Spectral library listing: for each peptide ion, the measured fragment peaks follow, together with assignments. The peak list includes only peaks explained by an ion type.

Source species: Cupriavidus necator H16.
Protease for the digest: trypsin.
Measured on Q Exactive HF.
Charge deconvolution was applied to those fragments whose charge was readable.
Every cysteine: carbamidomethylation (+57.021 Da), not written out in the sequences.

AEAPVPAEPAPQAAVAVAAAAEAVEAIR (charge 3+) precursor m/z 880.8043
143.118 Th / 22 [internal AV-CO]
169.098 Th / 30 [internal AP]
169.134 Th / 54 [internal PV-CO]
171.113 Th / 28 [internal AV]
175.119 Th / 74 [y1]
197.129 Th / 36 [internal PV]
201.088 Th / 54 [b2]
226.119 Th / 27 [internal PQ]
242.149 Th / 16 [internal AAV]
268.167 Th / 26 [internal APV]
272.124 Th / 51 [b3]
288.204 Th / 22 [y2]
297.157 Th / 27 [internal APQ]
298.140 Th / 21 [internal EAP]
359.241 Th / 33 [y3]
369.178 Th / 37 [b4]
440.251 Th / 30 [a5]
468.247 Th / 100 [b5]
488.283 Th / 26 [y4]
587.352 Th / 25 [y5]
658.389 Th / 31 [y6]
765.383 Th / 24 [b8]
787.431 Th / 51 [y7]
858.470 Th / 87 [y8]
929.508 Th / 85 [y9]
1000.542 Th / 54 [y10]
1071.575 Th / 77 [y11]
1170.655 Th / 20 [y12]
1241.686 Th / 54 [y13]
1300.666 Th / 13 [b14]
Probability: 0.99

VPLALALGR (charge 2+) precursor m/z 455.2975
169.134 Th / 35 [a2]
175.120 Th / 25 [y1]
183.149 Th / 100 [internal PL-CO]
197.128 Th / 24 [b2]
211.144 Th / 54 [internal PL]
282.181 Th / 23 [internal PLA]
416.259 Th / 15 [y4]
529.347 Th / 22 [y5]
600.387 Th / 79 [y6]
713.465 Th / 43 [y7]
Probability: 0.99